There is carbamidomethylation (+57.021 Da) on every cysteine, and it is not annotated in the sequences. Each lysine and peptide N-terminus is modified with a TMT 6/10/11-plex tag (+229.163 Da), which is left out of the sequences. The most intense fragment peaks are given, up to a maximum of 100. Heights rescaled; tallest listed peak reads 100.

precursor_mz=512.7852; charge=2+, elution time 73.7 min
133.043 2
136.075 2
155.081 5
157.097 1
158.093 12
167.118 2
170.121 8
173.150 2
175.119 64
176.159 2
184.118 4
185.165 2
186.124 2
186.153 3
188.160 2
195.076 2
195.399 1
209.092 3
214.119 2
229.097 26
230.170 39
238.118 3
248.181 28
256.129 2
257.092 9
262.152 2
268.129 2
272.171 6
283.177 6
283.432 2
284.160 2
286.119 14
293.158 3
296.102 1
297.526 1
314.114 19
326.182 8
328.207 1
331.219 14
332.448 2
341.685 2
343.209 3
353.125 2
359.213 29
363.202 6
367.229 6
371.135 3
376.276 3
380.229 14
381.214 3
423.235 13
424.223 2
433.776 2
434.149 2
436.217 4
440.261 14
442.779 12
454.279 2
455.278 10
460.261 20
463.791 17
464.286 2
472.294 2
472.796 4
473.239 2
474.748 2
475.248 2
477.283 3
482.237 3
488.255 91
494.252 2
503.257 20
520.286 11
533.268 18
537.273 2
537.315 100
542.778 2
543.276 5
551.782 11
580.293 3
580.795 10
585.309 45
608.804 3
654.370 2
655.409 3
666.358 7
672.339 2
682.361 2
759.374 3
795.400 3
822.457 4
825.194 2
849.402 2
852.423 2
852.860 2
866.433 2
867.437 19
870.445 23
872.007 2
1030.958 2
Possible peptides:
#1 EEPPPAR: confident, 98%
Calculated mass: 1023.5552 Da; Explained intensity: 53%; Organism: Homo sapiens; Measured neutral mass: 1023.556 Da; Order taken from the database: P5-A6
Fragment matches: y(1)-NH3+ at 158.093; y(1)+ at 175.119; tag ion at 230.170; y(3)-NH3+ at 326.182; a(1)+ at 331.219; y(3)+ at 343.209; b(1)+ at 359.213; internal PPPA at 363.202; y(4)-NH3+ at 423.235; y(4)+ at 440.261; a(2)+ at 460.261; b(2)+ at 488.255; y(5)-NH3+ at 520.286; y(5)+ at 537.315; b(3)+ at 585.309; a(4)+ at 654.370; y(6)+ at 666.358; b(4)+ at 682.361

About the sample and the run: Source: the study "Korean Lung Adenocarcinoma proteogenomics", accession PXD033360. Source species: Homo sapiens. Recorded for this sample: material: lung tissue; clinical group: never-smoker lung adenocarcinoma without EGFR or ALK alteration; extract: tryptic peptides, high-pH reversed-phase fraction, global proteome; fraction: 20. The protease used was trypsin. The measurements used Q Exactive as the mass spectrometer and HCD for fragmentation.